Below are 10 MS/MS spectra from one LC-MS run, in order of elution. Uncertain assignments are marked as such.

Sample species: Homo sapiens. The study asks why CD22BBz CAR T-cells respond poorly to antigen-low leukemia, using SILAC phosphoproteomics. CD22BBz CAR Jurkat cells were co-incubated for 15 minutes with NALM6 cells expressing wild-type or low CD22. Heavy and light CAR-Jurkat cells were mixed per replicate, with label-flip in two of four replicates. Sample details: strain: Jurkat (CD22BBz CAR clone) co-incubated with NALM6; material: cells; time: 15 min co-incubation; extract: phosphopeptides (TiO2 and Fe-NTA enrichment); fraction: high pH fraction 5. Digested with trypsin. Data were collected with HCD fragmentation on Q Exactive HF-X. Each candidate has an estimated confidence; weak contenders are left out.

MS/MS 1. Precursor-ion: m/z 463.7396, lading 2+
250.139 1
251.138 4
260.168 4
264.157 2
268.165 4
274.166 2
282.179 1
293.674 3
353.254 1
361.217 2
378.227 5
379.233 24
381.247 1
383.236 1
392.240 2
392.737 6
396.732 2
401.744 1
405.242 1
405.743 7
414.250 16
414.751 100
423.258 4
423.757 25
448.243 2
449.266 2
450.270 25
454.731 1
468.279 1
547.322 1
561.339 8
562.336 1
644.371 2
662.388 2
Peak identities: no assignments
Possible sequences: no confident match

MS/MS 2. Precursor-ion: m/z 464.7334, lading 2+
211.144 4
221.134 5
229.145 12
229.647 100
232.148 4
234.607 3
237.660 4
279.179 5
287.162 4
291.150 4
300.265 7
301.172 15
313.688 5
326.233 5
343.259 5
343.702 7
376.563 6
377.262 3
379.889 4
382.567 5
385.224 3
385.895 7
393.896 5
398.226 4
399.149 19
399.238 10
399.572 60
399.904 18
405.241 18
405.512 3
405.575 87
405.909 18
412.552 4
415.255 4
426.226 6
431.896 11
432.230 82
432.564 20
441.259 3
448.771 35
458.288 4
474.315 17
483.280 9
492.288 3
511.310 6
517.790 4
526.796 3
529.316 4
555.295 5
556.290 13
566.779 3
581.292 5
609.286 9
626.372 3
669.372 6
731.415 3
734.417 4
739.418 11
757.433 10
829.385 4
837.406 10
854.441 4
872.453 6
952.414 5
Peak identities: no assignments
Possible sequences: none found

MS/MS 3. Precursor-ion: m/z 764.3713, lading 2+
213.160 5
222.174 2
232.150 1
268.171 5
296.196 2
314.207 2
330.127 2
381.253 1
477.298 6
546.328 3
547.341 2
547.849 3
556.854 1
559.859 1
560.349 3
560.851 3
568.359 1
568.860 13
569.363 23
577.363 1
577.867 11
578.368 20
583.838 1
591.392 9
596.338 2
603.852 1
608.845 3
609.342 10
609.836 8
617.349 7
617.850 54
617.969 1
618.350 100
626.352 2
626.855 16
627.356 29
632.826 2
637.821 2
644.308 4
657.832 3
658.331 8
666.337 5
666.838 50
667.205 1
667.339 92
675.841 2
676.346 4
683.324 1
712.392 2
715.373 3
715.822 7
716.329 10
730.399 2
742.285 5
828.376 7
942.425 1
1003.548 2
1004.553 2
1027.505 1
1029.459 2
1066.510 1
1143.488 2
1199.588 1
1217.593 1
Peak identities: y8 828.376, y5 477.298, b2 213.160, y6 644.308, parent-98^2 715.373, y6-98 546.328, y8-98 730.399, b3 314.207, y11 1143.488, y10 1029.459, y2 222.174, b3-18 296.196, b7-17 683.324, y9 942.425, y13-98 1217.593
Possible sequences: {"VLTANSNPSS[+79.9663]PSAAK[+4.0251]": 0.75, "VLTANSNPS[+79.9663]SPSAAK[+4.0251]": 0.15}
Same sequence; the site is what is uncertain.

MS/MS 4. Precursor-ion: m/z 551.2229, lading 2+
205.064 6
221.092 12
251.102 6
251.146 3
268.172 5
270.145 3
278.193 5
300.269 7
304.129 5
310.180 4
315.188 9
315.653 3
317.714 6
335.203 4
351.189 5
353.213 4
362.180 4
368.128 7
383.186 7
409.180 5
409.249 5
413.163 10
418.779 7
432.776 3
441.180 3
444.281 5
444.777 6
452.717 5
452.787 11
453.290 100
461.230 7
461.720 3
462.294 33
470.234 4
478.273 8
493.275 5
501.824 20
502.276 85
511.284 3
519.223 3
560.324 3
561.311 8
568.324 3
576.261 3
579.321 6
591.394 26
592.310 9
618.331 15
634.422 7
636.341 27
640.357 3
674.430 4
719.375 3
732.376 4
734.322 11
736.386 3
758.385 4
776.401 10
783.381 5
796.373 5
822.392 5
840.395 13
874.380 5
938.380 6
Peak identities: y6-98 636.341, y8-98 840.395, b2 221.092, y6 734.322, y4-98 478.273, b3 368.128, y8 938.380, y5-98 579.321, y7-98 783.381, y8-64 874.380, b3-64 304.129, y3 409.249, y7-64^2 409.180, y2 310.180, parent-64^2 519.223, y7^2 441.180
Possible sequences: {"YGM[+15.9949]GTS[+79.9663]VER[+6.0201]": 0.90, "YGM[+15.9949]GT[+79.9663]SVER[+6.0201]": 0.10}
Same sequence; the site is what is uncertain.
Chemical formula: C35[13C]6H67N12O19PS
Residues whose order the peaks leave open: G4-S6, E8-R9

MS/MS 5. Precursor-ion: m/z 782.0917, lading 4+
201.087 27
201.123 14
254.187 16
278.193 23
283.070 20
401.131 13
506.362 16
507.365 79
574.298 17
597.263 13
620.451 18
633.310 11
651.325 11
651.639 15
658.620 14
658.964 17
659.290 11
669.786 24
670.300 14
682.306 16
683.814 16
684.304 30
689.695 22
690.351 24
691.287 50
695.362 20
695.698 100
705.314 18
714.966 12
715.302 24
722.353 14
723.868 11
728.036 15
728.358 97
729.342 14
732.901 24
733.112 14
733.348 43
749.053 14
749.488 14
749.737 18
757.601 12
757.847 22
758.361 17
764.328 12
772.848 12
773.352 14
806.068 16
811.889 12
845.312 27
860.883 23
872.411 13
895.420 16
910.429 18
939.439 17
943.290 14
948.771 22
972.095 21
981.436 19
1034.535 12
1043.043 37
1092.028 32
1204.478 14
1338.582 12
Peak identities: y18^3 728.358, y4 507.365, y18-98^2 1043.043, y18^2 1092.028, b8-98 845.312, y2 278.193, parent-98^4 iso1 757.847, y5 620.451, y4^2 254.187, b2 201.123, y13-17^2 iso1 773.352, b8 943.290, b21-98^2 1204.478, y6 749.488, b12-98 1338.582, parent-98^4 757.601, y13-17^2 772.848
Possible sequences: {"ISDS[+79.9663]ESEDPPR[+6.0201]HQAS[+79.9663]DSENEELPK[+4.0251]PR[+6.0201]": 0.30, "ISDSES[+79.9663]EDPPR[+6.0201]HQAS[+79.9663]DSENEELPK[+4.0251]PR[+6.0201]": 0.30, "ISDS[+79.9663]ESEDPPR[+6.0201]HQASDS[+79.9663]ENEELPK[+4.0251]PR[+6.0201]": 0.15, "ISDSES[+79.9663]EDPPR[+6.0201]HQASDS[+79.9663]ENEELPK[+4.0251]PR[+6.0201]": 0.15, "something else": 0.10}
Same sequence; the site is what is uncertain.

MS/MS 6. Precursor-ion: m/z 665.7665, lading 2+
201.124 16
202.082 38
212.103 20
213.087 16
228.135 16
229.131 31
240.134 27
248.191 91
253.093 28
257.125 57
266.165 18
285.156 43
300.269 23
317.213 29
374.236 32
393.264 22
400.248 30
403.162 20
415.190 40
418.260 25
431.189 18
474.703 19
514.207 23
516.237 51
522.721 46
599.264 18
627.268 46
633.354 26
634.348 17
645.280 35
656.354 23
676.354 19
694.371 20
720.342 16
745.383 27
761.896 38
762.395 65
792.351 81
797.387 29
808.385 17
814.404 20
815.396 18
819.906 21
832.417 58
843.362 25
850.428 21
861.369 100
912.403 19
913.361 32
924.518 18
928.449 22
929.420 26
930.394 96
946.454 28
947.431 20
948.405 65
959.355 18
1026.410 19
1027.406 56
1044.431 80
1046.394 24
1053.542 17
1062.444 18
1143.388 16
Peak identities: y7-98 861.369, y2 248.191, y6 792.351, y8-98 948.405, y4 516.237, y5-18 627.268, b3 285.156, y3 415.190, y5 645.280, y3-98 317.213, y4-98 418.260, y6-98 694.371, y8-98^2 474.703, y7 959.355, y7-98^2 431.189, y9-98 1062.444, y9-17 1143.388
Possible sequences: {"GLNSS[+79.9663]FETS[+79.9663]PK[+4.0251]": 0.98}
Chemical formula: C50H77[2H]4N13O25P2
Residues whose order the peaks leave open: G1-N3, P10-K11

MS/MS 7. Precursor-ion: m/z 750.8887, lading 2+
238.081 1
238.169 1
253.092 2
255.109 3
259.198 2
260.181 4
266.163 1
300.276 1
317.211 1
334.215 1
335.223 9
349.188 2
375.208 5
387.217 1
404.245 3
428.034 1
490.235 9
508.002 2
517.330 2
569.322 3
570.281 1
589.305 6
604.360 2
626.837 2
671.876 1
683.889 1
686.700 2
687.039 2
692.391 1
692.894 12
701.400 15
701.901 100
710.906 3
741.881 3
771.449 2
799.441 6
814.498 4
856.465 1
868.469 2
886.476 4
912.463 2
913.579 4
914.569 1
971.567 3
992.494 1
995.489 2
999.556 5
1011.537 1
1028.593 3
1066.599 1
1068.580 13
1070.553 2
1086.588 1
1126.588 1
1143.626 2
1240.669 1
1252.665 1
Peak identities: parent-98^2 701.901, b10-98 1068.580, b4 490.235, y3 335.223, b7 799.441, b5 589.305, b3 375.208, b9 999.556, b8 886.476, b2 260.181, y8-98 814.498, y4-98 404.245, parent-18^2 741.881, y10-98 1028.593, a9 971.567, y5-98 517.330, y6-98 604.360, y11-98 1143.626, a7 771.449, b8-18 868.469, b12-98^2 626.837, y12-98 1240.669, y2 238.169, y3-18 317.211, b12-98 1252.665, y9 1011.537
Possible sequences: {"R[+6.0201]PDDVPLSLS[+79.9663]PSK[+4.0251]": 0.98}
Chemical formula: C55[13C]6H100[2H]4N17O24P
Residues whose order the peaks leave open: R1-P2, P6-L7, S12-K13

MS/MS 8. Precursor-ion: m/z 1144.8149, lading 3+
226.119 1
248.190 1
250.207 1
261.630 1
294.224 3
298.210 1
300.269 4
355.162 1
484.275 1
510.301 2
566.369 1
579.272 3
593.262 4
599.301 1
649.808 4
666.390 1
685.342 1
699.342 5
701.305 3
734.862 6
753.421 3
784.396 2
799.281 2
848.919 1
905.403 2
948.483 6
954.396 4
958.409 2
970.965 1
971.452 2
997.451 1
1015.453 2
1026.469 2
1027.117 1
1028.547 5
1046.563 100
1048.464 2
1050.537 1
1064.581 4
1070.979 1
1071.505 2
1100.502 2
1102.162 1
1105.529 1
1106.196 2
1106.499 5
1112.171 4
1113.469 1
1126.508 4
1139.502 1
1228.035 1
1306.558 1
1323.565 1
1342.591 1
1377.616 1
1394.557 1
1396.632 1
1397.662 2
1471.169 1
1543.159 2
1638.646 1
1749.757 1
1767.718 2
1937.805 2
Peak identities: y11^2 699.342, b9 1106.499, y9^2 593.262, y10^2 649.808, parent-98^3 1112.171, y11 1397.662, b17-98 1937.805, b11 1323.565, b4 484.275
Possible sequences: {"LEQLAT[+79.9663]C[+57.0215]PLC[+57.0215]GGS[+79.9663]FEDPVLLAC[+57.0215]EHSFC[+57.0215]R[+6.0201]": 0.55, "something else": 0.45}

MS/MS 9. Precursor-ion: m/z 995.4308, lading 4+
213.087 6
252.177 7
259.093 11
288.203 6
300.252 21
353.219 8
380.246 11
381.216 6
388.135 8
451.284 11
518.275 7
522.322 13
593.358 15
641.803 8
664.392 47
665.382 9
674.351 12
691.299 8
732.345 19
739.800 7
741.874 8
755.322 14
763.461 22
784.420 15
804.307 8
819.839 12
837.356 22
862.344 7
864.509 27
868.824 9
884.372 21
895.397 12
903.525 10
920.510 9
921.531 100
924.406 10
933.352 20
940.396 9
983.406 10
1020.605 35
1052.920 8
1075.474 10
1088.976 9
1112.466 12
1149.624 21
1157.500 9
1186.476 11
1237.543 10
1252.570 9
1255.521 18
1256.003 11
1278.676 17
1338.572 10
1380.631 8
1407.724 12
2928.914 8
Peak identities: y21^3 837.356, y21^2 1255.521, y7 895.397, b12 1186.476, b14-18 1338.572, y10 1237.543, y15^2 940.396, y4 518.275, y2 252.177, y3 381.216
Possible sequences: {"AGPTLTDENGDDLGLPPS[+79.9663]PGDTSYYQDQVDDFHEAR[+6.0201]": 0.45, "AGPTLTDENGDDLGLPPSPGDTSY[+79.9663]YQDQVDDFHEAR[+6.0201]": 0.05, "something else": 0.50}
Same sequence; the site is what is uncertain.

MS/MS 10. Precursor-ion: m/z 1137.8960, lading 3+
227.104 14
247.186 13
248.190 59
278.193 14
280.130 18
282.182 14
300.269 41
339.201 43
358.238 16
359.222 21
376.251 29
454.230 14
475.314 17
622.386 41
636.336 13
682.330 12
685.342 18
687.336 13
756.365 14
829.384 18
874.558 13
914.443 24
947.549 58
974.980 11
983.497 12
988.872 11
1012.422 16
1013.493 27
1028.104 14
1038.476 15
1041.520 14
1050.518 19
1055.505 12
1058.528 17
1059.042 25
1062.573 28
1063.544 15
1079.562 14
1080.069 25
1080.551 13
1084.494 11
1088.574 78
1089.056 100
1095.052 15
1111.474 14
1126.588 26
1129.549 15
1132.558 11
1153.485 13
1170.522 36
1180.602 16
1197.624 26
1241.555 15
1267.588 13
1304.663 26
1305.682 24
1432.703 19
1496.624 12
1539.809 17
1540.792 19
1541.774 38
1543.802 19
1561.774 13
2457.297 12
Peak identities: y2 248.190, y8 947.549, internal-PLQ 339.201, y5 622.386, y3 376.251, y9 1062.573, b11-98 1013.493, b13-98 1197.624, y11 1304.663, b12-98 1126.588, y18^2 1059.042, b10-98 914.443, y3-17 359.222, y18-17^2 1050.518, y4 475.314, b10 1012.422, y3-18 358.238, b11 1111.474, internal-LAP 282.182
Possible sequences: {"VAASAS[+79.9663]LSNMVLAPLQSMQQNQDPEVFVQPK[+4.0251]": 0.35, "VAAS[+79.9663]ASLSNMVLAPLQSMQQNQDPEVFVQPK[+4.0251]": 0.35, "VAASASLS[+79.9663]NMVLAPLQSMQQNQDPEVFVQPK[+4.0251]": 0.15}
Same sequence; the site is what is uncertain.